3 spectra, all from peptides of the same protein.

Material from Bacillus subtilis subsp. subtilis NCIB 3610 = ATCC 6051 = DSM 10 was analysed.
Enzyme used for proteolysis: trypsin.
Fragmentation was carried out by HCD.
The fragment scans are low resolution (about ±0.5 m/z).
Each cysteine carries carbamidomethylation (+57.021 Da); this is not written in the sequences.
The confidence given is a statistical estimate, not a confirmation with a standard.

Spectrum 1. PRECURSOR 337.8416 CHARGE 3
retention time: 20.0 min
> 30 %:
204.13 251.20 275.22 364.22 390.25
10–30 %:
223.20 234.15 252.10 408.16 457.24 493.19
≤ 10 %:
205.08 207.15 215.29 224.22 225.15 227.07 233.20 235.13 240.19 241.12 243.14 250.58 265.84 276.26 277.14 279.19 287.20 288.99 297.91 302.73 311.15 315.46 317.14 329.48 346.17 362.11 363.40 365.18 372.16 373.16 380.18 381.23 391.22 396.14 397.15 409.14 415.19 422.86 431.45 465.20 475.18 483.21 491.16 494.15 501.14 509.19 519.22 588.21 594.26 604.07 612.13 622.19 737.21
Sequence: LHLEEDAGK
Probability: 0.99
Competing matches: nothing close
Identified fragments: 251.20 is b2; 204.13 is y2; 364.22 is b3; 275.22 is y3; 390.25 is y4; 234.15 is b2-NH3; 493.19 is b4; 223.20 is a2; 365.18 is b3 13C; 233.20 is b2-H2O; 391.22 is y4 13C; 519.22 is y5; 494.15 is b4 13C

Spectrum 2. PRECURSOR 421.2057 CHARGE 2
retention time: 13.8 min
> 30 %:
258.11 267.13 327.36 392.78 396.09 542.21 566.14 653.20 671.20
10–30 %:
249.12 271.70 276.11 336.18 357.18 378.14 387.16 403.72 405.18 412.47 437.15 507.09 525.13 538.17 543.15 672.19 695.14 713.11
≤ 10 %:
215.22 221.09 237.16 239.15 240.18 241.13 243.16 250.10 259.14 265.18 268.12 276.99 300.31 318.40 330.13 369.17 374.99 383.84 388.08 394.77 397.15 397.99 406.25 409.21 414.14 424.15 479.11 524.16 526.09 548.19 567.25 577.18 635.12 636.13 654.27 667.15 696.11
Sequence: GLEHEEK
Probability: 0.99
Competing matches: nothing close
Identified fragments: 671.20 is y5; 542.21 is y4; 566.14 is b5; 392.78 is y6(2+); 258.11 is y2-H2O; 387.16 is y3-H2O; 276.11 is y2; 405.18 is y3; 336.18 is y5(2+); 695.14 is b6; 672.19 is y5 13C; 525.13 is y4-NH3; 437.15 is b4; 543.15 is y4 13C; 271.70 is y4(2+); 538.17 is a5; 567.25 is b5 13C; 524.16 is y4-H2O; 696.11 is b6 13C; 406.25 is y3 13C; 548.19 is b5-H2O; 526.09 is y4-NH3 13C

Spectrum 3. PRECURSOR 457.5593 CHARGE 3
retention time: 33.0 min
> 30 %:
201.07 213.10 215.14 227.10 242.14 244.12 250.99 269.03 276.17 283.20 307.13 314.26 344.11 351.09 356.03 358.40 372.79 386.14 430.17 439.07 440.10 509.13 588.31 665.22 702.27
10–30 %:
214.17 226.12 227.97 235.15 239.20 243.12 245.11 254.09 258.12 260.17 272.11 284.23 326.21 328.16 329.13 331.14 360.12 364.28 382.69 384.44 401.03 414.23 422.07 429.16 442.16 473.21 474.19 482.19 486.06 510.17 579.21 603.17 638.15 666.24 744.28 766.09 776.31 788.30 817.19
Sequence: SIIQYTGVSDCK
Probability: 0.99
Competing matches: nothing close
Identified fragments: 509.13 is y4; 307.13 is y2; 665.22 is y6; 201.07 is b2; 314.26 is b3; 414.23 is a4; 442.16 is b4; 510.17 is y4 13C; 422.07 is y3; 382.69 is b7(2+); 666.24 is y6 13C

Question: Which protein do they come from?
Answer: Aspartyl/glutamyl-tRNA(Asn/Gln) amidotransferase subunit B (gatB, O30509).

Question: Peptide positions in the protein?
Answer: LHLEEDAGK (121-129), SIIQYTGVSDCK (173-184), GLEHEEK (224-230).

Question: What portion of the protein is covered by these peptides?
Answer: 6% coverage, from 28 of 476 residues.